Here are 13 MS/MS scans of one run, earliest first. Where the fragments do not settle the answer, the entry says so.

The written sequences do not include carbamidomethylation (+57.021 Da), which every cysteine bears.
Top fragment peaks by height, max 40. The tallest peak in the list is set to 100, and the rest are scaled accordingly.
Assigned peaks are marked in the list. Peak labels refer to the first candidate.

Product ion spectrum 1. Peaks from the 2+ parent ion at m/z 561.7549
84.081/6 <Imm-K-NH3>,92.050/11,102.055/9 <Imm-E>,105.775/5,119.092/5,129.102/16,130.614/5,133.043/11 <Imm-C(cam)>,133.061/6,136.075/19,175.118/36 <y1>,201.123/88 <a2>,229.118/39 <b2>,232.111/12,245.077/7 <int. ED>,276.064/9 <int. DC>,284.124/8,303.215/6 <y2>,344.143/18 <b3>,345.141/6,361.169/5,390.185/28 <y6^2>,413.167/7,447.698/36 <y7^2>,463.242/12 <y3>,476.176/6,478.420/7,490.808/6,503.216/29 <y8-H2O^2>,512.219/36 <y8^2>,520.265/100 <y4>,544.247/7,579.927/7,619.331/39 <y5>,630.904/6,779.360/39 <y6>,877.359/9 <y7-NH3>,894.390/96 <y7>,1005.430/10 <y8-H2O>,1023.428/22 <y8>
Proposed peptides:
#1 VEDCVGCKR	0.99
Mods: only the fixed ones
Error: -0.5 ppm
Explained intensity: 82%
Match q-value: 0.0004

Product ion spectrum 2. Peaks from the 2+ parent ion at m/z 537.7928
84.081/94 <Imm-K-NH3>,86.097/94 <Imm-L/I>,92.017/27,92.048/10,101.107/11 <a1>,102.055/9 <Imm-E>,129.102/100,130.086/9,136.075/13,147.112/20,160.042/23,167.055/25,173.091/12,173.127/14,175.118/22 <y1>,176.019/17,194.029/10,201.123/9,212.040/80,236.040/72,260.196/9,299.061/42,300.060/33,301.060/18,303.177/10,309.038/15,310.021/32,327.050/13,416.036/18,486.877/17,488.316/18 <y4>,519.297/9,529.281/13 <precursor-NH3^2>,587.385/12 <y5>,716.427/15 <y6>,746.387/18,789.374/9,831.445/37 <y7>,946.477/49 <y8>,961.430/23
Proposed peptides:
#1 KDDEVVITR	0.98
Mods: none
Error: -0.6 ppm
Explained intensity: 35%
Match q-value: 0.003

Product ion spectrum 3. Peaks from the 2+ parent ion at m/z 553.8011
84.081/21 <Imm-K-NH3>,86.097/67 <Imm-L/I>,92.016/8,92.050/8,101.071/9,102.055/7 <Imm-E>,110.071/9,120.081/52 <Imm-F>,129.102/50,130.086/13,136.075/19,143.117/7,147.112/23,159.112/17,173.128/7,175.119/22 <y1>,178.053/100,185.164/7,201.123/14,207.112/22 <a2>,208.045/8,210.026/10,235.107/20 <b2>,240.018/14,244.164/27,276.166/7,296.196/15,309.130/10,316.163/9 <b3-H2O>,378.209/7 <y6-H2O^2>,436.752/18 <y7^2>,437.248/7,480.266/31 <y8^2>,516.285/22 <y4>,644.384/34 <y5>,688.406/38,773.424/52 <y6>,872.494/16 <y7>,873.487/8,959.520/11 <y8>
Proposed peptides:
#1 FSVEKNNLR	0.95
Mods: none
Error: -0.3 ppm
Explained intensity: 48%
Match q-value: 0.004

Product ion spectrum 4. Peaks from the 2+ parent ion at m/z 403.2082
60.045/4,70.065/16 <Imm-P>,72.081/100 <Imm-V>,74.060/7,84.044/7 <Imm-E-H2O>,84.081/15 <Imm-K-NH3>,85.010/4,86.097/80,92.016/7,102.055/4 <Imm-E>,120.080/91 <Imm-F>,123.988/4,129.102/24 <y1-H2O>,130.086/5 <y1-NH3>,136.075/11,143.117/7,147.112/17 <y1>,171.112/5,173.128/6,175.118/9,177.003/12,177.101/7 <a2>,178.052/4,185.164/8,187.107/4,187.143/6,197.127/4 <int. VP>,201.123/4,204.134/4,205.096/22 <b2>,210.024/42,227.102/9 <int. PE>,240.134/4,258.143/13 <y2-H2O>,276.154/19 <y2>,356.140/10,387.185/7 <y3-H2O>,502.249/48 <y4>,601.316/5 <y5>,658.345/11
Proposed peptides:
#1 FGVPEEK	0.90
Mods: none
Error: +0.1 ppm
Explained intensity: 62%
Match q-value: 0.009

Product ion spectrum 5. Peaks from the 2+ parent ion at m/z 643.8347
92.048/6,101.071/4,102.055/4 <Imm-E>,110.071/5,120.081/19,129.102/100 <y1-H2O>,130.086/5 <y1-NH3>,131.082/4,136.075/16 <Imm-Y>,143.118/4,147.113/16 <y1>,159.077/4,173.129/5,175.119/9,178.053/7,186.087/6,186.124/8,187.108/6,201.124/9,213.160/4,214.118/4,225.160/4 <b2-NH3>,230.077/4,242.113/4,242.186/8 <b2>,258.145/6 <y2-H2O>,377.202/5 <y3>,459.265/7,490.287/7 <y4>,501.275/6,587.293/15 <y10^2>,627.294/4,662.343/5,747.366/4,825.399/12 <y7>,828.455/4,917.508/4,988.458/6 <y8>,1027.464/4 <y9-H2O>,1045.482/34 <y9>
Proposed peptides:
#1 LKGYYGDLTEK	0.99
Mods: none
Error: -0.4 ppm
Explained intensity: 63%
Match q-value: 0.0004

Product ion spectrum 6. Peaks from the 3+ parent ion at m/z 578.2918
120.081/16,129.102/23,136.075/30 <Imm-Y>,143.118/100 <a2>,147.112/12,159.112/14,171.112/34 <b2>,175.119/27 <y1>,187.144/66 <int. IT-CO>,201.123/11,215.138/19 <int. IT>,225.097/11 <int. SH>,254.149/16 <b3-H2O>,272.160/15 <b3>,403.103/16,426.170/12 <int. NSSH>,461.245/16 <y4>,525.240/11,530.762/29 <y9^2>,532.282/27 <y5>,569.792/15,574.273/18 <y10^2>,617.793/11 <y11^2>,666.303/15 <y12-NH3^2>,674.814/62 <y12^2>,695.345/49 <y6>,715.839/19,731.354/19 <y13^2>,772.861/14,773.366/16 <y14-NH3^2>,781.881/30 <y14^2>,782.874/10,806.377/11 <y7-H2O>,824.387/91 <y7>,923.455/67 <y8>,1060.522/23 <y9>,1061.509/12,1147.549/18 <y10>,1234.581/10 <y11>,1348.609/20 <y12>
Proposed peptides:
#1 GITINSSHVEYATANR	0.99
Mods: none
Error: -0.3 ppm
Explained intensity: 83%
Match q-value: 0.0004

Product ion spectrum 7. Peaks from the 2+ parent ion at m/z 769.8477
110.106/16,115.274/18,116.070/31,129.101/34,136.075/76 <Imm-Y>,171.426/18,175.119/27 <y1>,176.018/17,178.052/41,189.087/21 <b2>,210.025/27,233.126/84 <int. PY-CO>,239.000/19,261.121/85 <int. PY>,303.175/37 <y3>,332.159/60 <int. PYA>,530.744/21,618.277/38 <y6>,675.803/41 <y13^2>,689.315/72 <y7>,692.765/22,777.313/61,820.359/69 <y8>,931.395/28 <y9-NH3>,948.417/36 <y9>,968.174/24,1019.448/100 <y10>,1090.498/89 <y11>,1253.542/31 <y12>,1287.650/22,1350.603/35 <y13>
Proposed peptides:
#1 STPYAAQMAAEDAGR	0.99
Mods: none
Error: -1.5 ppm
Explained intensity: 71%
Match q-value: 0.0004

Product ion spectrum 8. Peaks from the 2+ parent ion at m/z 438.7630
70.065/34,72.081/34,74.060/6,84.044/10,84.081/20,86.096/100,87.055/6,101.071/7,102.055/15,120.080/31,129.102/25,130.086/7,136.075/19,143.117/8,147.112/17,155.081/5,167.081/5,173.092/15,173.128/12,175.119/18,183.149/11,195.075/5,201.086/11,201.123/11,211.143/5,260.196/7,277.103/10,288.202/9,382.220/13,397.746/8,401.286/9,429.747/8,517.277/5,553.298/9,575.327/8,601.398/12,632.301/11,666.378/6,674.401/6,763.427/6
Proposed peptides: no peptide assigned

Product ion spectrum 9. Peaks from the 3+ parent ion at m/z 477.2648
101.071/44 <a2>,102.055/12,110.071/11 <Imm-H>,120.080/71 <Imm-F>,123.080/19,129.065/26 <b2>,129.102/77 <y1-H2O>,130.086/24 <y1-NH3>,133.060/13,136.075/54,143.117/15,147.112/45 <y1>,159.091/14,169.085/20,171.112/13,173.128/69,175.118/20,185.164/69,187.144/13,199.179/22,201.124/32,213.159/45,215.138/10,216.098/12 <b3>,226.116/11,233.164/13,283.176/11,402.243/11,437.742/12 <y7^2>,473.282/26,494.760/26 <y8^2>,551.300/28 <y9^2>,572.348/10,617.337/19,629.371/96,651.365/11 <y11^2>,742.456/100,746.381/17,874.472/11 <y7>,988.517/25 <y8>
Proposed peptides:
#1 AGSLLNFTHTLQK	0.90
Mods: none
Error: +0.0 ppm
Explained intensity: 36%
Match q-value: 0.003

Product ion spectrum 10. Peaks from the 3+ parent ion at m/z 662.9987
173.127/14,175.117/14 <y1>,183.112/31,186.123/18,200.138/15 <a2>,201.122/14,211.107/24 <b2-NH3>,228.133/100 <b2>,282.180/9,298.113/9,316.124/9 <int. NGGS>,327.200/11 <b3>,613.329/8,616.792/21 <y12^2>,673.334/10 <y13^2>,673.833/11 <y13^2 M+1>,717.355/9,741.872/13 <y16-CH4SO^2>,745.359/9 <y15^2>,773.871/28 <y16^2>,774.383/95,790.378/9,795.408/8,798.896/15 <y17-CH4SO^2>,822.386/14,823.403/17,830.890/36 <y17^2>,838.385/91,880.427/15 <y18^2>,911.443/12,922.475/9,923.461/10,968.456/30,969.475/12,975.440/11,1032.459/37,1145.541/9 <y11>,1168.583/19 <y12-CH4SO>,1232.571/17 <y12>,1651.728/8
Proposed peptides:
#1 LNVNGGSISVGHPFGM(ox)TGAR	0.90
Mods: oxidation on M16
Error: +0.1 ppm
Explained intensity: 44%
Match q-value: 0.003

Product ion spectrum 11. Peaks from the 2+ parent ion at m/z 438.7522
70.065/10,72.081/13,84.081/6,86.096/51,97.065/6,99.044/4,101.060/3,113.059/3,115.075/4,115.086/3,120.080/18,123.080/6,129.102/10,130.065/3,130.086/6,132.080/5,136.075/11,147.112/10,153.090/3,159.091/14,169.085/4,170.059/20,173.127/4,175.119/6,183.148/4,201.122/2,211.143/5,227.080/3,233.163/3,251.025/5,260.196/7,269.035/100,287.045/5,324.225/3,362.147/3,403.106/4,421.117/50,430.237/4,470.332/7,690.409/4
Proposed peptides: unidentified

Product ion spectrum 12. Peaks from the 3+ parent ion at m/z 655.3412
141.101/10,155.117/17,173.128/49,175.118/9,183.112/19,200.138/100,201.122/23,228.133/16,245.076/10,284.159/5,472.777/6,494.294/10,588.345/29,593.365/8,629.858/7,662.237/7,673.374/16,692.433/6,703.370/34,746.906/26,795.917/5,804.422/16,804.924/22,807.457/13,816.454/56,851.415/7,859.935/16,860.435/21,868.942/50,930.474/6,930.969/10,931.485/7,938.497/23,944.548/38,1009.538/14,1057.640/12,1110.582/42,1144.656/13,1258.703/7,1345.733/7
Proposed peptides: unknown
A peptide near this m/z would explain some peaks: TVTAMDVVYALK [z=2] - b2 = 201.122, y4 = 494.294, y5 = 593.365, y6 = 692.433, y7 = 807.457, y8 = 938.497, y9 = 1009.538, y10 = 1110.582

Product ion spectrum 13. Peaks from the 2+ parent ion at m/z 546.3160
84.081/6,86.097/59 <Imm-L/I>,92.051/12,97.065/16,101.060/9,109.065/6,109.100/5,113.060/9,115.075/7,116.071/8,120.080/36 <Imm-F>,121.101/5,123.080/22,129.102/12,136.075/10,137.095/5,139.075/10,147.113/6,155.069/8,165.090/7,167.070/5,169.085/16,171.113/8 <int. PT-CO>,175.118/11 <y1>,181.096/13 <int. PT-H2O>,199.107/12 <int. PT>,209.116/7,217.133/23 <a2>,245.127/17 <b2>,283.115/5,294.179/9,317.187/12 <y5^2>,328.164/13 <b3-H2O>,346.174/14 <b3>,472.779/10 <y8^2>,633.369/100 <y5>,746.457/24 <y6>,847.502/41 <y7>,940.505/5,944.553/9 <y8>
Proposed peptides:
#1 FPTLPFTLR	0.85
Mods: none
Error: -0.1 ppm
Explained intensity: 65%
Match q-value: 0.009

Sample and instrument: Conditions of this sample: organism: bacterioplankton community (unclassified bacteria); material: seawater, 0.2-3 µm filter fraction (free-living bacteria); setting: coastal North Sea, 1 m depth, spring phytoplankton bloom; time: sampling day 7; time of day: 9 pm (late); fraction: gel slice 19. The sample was digested using trypsin. Instrument: Q Exactive, HCD.